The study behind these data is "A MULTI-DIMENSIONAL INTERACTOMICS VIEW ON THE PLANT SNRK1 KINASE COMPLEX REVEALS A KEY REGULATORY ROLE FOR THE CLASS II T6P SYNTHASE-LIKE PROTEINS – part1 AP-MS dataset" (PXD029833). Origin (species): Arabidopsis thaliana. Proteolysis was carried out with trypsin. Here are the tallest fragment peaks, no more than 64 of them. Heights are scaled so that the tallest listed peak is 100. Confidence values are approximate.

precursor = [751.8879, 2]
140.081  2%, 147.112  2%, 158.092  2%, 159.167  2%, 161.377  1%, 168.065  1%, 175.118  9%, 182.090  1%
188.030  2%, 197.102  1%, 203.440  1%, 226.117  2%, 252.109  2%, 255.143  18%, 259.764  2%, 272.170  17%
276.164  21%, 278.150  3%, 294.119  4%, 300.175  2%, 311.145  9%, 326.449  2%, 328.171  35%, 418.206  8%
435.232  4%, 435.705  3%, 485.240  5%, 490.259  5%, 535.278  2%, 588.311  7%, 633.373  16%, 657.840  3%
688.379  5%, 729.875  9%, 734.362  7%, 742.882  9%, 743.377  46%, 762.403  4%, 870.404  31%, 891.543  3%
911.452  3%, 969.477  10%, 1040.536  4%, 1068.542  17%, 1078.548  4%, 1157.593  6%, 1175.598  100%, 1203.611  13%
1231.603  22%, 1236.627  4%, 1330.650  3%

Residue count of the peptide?
A total of 14 residues.

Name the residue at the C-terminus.
R (arginine).

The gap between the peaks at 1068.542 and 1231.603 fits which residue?
The gap amounts to 163.061; the matching residue is tyrosine (Y) at residue mass 163.063.

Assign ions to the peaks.
175.118 (y1); 272.170 (y2); 435.232 (y3); 633.373 (y5); 762.403 (y6); 1078.548 (y10); 1175.598 (y11); 588.311 (y11^2+); 328.171 (b3); 870.404 (b9); 435.705 (b9^2+); 969.477 (b10); 485.240 (b10^2+); 1068.542 (b11); 1231.603 (b12); 158.092 (y1-NH3); 255.143 (y2-NH3); 418.206 (y3-NH3); 1157.593 (y11-H2O); 657.840 (y12-NH3^2+); 311.145 (b3-NH3); 300.175 (a3); 1203.611 (a12); 742.882 (p-H2O^2+); 743.377 (p-NH3^2+)

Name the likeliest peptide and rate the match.
NGRPSGTAEVVYPR
ID confidence: near certain
Could also be: nothing close

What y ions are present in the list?
y1, y2, y3, y5, y6, y10 and y11.

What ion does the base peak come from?
It is y11 at m/z 1175.598: the last 11 residues (PSGTAEVVYPR), charge 1+.

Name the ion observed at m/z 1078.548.
That's y10 at m/z 1078.548, in other words the last 10 residues (SGTAEVVYPR), charge 1+.

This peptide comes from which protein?
THO complex subunit 4D (ALY4, Q6NQ72), residues 129 to 142; it is shared, with other genes numbering 2.